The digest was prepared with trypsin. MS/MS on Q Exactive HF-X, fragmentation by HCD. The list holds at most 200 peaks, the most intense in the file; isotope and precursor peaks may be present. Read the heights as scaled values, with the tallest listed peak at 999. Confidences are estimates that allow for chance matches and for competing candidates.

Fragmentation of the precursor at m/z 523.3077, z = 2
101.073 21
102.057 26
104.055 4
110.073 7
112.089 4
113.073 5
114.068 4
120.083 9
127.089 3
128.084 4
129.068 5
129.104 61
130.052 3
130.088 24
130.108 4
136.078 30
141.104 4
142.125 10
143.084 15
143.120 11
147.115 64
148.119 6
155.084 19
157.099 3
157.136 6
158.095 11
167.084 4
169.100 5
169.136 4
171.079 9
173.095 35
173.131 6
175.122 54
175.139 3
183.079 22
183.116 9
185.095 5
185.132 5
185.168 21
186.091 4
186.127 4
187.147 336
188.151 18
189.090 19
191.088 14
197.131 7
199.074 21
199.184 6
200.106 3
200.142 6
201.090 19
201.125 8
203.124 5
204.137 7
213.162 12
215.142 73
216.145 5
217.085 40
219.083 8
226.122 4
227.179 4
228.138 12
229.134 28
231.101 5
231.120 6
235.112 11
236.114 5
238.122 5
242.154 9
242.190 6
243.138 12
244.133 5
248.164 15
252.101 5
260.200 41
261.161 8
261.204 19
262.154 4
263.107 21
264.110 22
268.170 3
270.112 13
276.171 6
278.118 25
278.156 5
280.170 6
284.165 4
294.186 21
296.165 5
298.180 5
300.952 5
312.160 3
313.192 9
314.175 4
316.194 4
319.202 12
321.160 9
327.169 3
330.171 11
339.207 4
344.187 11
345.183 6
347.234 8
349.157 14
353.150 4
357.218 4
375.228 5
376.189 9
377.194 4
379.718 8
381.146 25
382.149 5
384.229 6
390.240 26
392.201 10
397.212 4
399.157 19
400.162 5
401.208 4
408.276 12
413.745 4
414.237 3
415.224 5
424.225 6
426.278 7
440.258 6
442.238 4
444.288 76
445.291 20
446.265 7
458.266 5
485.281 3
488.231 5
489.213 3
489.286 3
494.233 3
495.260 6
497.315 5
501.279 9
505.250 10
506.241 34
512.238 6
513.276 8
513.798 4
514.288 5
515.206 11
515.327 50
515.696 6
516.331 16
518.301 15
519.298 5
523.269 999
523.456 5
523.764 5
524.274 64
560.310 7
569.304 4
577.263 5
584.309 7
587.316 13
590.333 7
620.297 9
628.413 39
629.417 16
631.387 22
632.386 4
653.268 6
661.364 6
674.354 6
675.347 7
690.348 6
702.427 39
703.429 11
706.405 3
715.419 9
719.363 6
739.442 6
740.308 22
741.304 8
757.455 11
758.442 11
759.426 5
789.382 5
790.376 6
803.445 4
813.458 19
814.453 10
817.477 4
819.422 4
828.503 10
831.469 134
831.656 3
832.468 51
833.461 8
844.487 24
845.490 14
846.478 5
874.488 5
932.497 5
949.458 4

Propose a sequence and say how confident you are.
TIEALQAATK
Confidence: confident
Competing matches: none

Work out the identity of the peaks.
ion	m/z
imm(Q)	101.073
imm(E)	102.057
y1-18	129.104
y1-17	130.088
y1-18 13C	130.108
y1	147.115
y1 13C	148.119
a2	187.147
a2 13C	188.151
b2-18	197.131
b2	215.142
b2 13C	216.145
int. AAT-18	226.122
int. AAT	244.133
y2	248.164
int. IEA-18	296.165
int. ALQ	313.192
int. IEA	314.175
y6^2	316.194
y3	319.202
b3	344.187
int. ALQA	384.229
y4	390.240
b4-18	397.212
b4	415.224
int. EALQ	442.238
y5-17	501.279
y5	518.301
y6	631.387
y6 13C	632.386
y7	702.427
y7 13C	703.429
y8-18	813.458
y8	831.469
y8 13C	832.468

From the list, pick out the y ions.
y1, y2, y3, y4, y5, y6, y7 and y8.

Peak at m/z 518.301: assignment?
The peak at m/z 518.301 is the ion y5, which here means the last 5 residues (QAATK), charge 1+.

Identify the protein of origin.
Zinc ABC transporter substrate-binding protein (MX635_06680, A0AAW8REK8, Carnobacterium divergens), residues 256 to 265; number of other genes with the same peptide: 1.